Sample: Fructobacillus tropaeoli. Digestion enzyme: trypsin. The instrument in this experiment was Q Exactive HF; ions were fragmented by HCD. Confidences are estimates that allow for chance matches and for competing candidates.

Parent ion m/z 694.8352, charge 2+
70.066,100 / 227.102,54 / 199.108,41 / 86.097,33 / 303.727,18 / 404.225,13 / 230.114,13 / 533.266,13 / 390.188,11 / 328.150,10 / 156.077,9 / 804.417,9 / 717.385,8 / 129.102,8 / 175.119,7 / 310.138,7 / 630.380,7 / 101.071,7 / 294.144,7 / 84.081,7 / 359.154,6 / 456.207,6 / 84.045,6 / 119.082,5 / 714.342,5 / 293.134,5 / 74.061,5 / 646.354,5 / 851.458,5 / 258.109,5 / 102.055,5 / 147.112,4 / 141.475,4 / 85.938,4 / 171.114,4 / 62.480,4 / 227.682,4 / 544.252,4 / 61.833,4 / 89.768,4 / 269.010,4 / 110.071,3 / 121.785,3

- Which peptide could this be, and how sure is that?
  1. PETQESAIEASAR (near certain)

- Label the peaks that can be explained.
  70.066 -> imm(P), 74.061 -> imm(T), 84.045 -> imm(E-H2O), 86.097 -> imm(L/I), 101.071 -> imm(Q), 102.055 -> imm(E), 175.119 -> y1, 199.108 -> a2, 227.102 -> b2, 230.114 -> int TQ, 258.109 -> int QE, 310.138 -> b3-H2O, 328.150 -> b3, 359.154 -> int ETQ, 404.225 -> y4, 456.207 -> b4, 533.266 -> y5, 646.354 -> y6, 717.385 -> y7, 804.417 -> y8